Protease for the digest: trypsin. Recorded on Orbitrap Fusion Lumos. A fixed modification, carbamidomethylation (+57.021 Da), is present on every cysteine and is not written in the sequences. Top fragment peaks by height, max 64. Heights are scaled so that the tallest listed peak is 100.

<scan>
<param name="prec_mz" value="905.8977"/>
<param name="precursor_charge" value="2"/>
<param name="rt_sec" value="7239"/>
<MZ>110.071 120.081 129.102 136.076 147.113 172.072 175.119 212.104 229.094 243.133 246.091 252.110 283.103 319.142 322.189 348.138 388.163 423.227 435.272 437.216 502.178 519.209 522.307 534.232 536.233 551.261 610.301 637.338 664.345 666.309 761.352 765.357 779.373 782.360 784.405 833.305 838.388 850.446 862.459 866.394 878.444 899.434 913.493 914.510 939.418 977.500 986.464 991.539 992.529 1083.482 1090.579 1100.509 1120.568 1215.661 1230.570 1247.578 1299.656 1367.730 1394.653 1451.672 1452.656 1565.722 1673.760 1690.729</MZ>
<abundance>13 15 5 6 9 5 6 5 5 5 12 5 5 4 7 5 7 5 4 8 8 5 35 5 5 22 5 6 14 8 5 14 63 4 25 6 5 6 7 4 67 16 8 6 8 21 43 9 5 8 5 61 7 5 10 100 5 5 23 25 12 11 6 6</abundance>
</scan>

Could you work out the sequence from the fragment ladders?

Precursor at m/z 905.8977 and 2+, hence neutral mass 1809.781 Da.

Stepping through the y ions from the C-terminus, beginning from water plus a proton (19.018):
y1 175.119: +156.101 = R
y2 322.189: +147.070 = F
y3 435.272: +113.083 = L/I
y4 522.307: +87.035 = S
y5 637.338: +115.031 = D
y6 784.405: +147.067 = F
y7 899.434: +115.029 = D
y8 986.464: +87.030 = S
y9 1100.509: +114.045 = N
y10 1247.578: +147.069 = F
y11 1394.653: +147.075 = F
y12 1451.672: +57.019 = G
y13 1565.722: +114.050 = N
Gap from the last y ion to MH+: 245.07 = possibly M + N (order not shown)

Result: <245.07>NGFFNSDFDSLFR, incomplete where a mass is shown. I and L are not distinguished.

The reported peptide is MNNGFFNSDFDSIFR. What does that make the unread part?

MN weighs 245.083, for the gap of 245.07.
Peptide mass: 1809.778 Da (calculated).

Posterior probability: 99%
Peak labels: 175.119 (y1) | 322.189 (y2) | 435.272 (y3) | 522.307 (y4) | 637.338 (y5) | 784.405 (y6) | 899.434 (y7) | 986.464 (y8) | 1100.509 (y9) | 1247.578 (y10) | 1394.653 (y11) | 1451.672 (y12) | 1565.722 (y13) | 246.091 (b2) | 1083.482 (y9-NH3) | 172.072 (int NG) | 229.094 (int NN) | 319.142 (int NGF) | 120.081 (Imm-F)